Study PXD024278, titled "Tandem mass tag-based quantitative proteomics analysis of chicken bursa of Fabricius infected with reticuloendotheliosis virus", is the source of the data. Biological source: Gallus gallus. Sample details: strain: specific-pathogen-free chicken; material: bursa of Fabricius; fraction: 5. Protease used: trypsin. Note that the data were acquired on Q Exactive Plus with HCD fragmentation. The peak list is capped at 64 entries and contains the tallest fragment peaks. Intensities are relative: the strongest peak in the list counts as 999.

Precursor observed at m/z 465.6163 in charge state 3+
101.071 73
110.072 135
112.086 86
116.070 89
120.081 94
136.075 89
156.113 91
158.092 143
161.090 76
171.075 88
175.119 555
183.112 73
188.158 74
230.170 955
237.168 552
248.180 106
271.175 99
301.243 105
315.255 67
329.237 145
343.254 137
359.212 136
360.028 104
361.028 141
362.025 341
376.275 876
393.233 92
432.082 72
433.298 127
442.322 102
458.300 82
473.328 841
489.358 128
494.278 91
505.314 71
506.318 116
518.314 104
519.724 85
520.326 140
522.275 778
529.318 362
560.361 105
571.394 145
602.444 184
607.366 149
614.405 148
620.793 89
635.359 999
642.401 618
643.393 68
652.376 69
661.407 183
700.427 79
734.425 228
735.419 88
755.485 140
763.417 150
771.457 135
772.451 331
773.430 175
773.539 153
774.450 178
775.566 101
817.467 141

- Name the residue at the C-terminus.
  Lysine, written K.

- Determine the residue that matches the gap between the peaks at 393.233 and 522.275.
  The match is glutamate (E): gap 129.042, residue mass 129.043.

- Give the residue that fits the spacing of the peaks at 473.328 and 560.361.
  The spacing comes out at 87.033. That corresponds to serine (S), residue mass 87.032.

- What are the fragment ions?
  376.275 -> y1, 473.328 -> y2, 237.168 -> y2^2, 560.361 -> y3, 661.407 -> y4, 393.233 -> b1, 522.275 -> b2, 635.359 -> b3, 734.425 -> b4, 643.393 -> y4-H2O, 817.467 -> b5-H2O, 494.278 -> a2, 607.366 -> a3, 136.075 -> Y immonium, 230.170 -> intact tag

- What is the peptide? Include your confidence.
  (+229.16)-YELVTSPK(+229.16), 0.99

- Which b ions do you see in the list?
  b1, b2, b3 and b4.

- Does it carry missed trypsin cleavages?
  None.

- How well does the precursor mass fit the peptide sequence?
  Compared with the calculated m/z (465.6147), the error amounts to +3.4 ppm.

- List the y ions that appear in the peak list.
  y1, y2, y3 and y4.